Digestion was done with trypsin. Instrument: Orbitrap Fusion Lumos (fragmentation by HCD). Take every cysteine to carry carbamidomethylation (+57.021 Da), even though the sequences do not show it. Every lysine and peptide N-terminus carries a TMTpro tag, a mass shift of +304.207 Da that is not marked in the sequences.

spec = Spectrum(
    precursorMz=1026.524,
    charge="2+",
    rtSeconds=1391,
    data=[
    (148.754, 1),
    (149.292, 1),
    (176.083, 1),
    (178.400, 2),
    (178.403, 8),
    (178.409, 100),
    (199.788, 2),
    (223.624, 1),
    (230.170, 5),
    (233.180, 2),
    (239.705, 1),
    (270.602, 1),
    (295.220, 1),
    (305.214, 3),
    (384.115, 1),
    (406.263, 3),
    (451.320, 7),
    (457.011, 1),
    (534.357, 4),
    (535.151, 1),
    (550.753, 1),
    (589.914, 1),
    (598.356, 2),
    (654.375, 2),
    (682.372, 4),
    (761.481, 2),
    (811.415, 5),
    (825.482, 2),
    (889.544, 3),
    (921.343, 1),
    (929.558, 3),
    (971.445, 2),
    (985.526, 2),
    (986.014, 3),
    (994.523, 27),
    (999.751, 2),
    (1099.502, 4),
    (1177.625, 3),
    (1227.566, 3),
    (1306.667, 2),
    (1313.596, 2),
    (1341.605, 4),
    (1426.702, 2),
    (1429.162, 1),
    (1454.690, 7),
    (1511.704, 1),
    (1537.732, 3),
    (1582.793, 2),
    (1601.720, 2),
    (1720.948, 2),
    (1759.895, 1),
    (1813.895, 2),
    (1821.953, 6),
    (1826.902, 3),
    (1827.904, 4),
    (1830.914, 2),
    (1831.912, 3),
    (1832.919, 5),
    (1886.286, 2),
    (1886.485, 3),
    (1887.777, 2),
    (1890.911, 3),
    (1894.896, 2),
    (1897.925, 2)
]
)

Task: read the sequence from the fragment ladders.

The neutral mass calculated from the precursor m/z 1026.524 and charge 2+ is 2051.033 Da.

The y series goes from the C-terminus, and its starting value is water plus a proton (19.018):
y1 451.320: +432.302 = K(+304.21)
y2 598.356: +147.036 = M(+15.99)
y4 825.482: +227.126 = a gap that could be A + R, or L/I + N, or Q + V
Last y ion to whole peptide (MH+): 1226.56 = residues left unassigned

b ions: N-terminus first, starting mass one proton (1.007):
b1 406.263: +405.256 = T with the terminal +304.21
b3 682.372: +276.109 = a gap that could be E + F
b4 811.415: +129.043 = E
b5 971.445: +160.030 = C(+57.02)
b6 1099.502: +128.057 = Q
b7 1227.566: +128.064 = Q
b8 1341.605: +114.039 = N
b9 1454.690: +113.085 = L/I
b10 1601.720: +147.030 = M(+15.99)
How far from the last b ion to MH+ minus water? 432.31 = K(+304.21)

That gives T[276.109 Da]ECQQNLM(ox)K; these steps do not settle the rest. L is written for L/I.

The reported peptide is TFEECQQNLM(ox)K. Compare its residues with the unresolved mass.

FE accounts for the 276.109 gap (calc. 276.111).
Peptide mass: 2051.031 Da (calculated).

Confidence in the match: 0.99
Ion assignments: 451.320 (y1), 598.356 (y2), 825.482 (y4), 406.263 (b1), 682.372 (b3), 811.415 (b4), 971.445 (b5), 1099.502 (b6), 1227.566 (b7), 1341.605 (b8), 1454.690 (b9), 1601.720 (b10), 534.357 (y2-CH4SO), 761.481 (y4-CH4SO), 889.544 (y5-CH4SO), 1177.625 (y7-CH4SO), 1306.667 (y8-CH4SO), 1582.793 (y10-CH4SO), 1537.732 (b10-CH4SO), 654.375 (a3), 1426.702 (a9), 994.523 (prec-CH4SO(2+)), 305.214 (whole tag)